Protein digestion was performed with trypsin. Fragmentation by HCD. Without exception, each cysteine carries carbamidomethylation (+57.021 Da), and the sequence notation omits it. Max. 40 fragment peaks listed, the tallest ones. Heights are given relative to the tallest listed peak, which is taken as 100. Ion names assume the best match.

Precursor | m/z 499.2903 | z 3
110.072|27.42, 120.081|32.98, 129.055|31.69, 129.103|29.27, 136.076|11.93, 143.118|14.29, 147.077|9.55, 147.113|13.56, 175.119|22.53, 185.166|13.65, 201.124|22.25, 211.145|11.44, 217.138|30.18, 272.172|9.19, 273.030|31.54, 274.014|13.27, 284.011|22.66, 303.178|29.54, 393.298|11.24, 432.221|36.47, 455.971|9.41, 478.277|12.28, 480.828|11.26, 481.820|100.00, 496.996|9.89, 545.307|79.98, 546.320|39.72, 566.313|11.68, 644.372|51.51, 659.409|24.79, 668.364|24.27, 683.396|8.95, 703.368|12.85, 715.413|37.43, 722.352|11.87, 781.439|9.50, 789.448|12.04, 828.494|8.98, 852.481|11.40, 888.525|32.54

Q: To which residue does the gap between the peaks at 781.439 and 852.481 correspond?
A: The gap is 71.042, which matches alanine (A), residue mass 71.037.

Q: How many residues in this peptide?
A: A total of 13 residues.

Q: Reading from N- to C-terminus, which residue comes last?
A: Arginine, i.e. R.

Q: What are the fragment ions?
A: 175.119 is y1 +R | 303.178 is y2 +Q | 432.221 is y3 +E | 545.307 is y4 +L | 644.372 is y5 +V | 715.413 is y6 +A | 828.494 is y7 +L | 211.145 is b2 +PL | 668.364 is b6 | 781.439 is b7 +L | 852.481 is b8 +A

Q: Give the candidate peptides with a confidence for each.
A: PLVQTELAVLEQR (confident)

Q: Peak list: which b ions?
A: b2, b6, b7 and b8.